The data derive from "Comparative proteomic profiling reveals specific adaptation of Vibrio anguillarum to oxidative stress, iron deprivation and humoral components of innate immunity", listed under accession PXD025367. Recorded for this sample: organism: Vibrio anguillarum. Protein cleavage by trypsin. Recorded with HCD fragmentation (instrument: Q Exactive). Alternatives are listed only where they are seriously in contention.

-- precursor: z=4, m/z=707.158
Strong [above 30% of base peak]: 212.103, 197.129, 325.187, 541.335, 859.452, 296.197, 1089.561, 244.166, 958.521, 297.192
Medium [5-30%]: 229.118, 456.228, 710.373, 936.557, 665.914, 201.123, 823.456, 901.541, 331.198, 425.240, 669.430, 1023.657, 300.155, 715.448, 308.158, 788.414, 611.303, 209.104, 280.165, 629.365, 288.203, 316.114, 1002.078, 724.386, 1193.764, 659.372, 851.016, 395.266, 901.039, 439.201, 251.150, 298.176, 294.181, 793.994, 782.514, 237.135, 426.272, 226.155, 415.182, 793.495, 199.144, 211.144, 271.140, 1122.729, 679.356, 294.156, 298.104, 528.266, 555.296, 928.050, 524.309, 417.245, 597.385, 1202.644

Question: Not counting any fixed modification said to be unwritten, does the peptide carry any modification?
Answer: No, none.

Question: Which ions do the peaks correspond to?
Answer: 244.166: y2 +PK, 331.198: y3 +S, 541.335: y5 +PL, 669.430: y6 +K, 782.514: y7 +I, 1023.657: y10 +GAI, 1122.729: y11 +V, 1193.764: y12 +A, 597.385: y12++, 665.914: y13++ +H, 715.448: y14++ +V, 793.495: y16++ +GV, 901.039: y18++ +TN, 936.557: y19++ +A, 1002.078: y20++ +M, 197.129: b2 +VP, 296.197: b3 +V, 395.266: b4 +V, 524.309: b5 +E, 710.373: b7 +AD, 823.456: b8 +L, 226.155: y2-H2O, 426.272: y4-H2O, 928.050: y19-NH3++, 271.140: internal NGV, 280.165: internal PLS-H2O, 298.104: internal EAD-H2O, 298.176: internal PLS, 300.155: internal VEA, 316.114: internal EAD, 415.182: internal VEAD, 425.240: internal PVVE, 611.303: internal PVVEAD, 793.994: y16++ isotope, 901.541: y18++ isotope

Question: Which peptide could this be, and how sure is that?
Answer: VPVVEADLMATNGVVHAVGAIIKPLSPK 99%

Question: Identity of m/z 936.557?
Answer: Ion y19++ is the peak at m/z 936.557: the last 19 residues (ATNGVVHAVGAIIKPLSPK), charge 2+.

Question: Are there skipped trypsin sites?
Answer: None were missed.